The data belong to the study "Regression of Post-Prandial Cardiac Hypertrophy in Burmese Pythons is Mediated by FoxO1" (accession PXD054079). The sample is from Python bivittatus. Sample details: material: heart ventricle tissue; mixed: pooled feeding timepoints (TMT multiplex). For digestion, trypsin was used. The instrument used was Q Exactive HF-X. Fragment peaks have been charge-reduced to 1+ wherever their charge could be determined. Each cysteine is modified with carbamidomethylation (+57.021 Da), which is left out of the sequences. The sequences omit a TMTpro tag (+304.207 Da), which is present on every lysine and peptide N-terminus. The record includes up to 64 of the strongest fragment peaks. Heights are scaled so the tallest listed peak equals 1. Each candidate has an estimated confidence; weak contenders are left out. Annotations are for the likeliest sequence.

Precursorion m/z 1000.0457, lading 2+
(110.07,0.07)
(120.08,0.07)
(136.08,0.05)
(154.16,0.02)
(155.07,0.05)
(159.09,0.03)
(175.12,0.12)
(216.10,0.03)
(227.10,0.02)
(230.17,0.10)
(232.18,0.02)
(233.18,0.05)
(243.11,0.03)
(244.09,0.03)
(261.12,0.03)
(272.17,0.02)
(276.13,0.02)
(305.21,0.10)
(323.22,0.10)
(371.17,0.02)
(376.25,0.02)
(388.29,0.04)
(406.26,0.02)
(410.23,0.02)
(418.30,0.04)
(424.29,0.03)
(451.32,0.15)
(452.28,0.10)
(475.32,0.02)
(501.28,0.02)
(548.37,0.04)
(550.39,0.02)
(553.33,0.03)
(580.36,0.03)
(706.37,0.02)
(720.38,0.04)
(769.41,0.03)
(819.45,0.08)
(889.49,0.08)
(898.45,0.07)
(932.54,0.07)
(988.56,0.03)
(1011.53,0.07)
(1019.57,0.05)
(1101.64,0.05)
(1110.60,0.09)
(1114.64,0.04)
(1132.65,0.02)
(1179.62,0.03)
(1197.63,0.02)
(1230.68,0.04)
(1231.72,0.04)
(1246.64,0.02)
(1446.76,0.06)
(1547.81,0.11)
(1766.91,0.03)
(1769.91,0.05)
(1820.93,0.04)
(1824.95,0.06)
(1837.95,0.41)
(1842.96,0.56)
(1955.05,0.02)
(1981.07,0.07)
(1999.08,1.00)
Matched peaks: {"imm(F)": 120.08, "imm(W)": 159.09, "y1": 175.12, "cleaved tag": 305.21, "a1": 424.29, "b1": 452.28, "b2": 553.33, "b4": 769.41, "y7": 889.49, "b5": 898.45, "y8": 988.56, "b6": 1011.53, "y9": 1101.64, "b7": 1110.60, "b8-H2O": 1179.62, "b8": 1197.63, "y10": 1230.68, "y12": 1446.76, "y13": 1547.81, "precursor": 1999.08}
Rank 1: FTSEELVSWNLLTR
Probability correct: 0.99
Runners-up: none in contention
Modified residues: only the fixed ones
Mass error: +1.1 ppm
Matched intensity: 44%
Cleavages seen: 8 of 13
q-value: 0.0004
From protein: Glycerol-3-phosphate acyltransferase 3 (GPAT3, A0A9F2R6P1)
Location: 119-132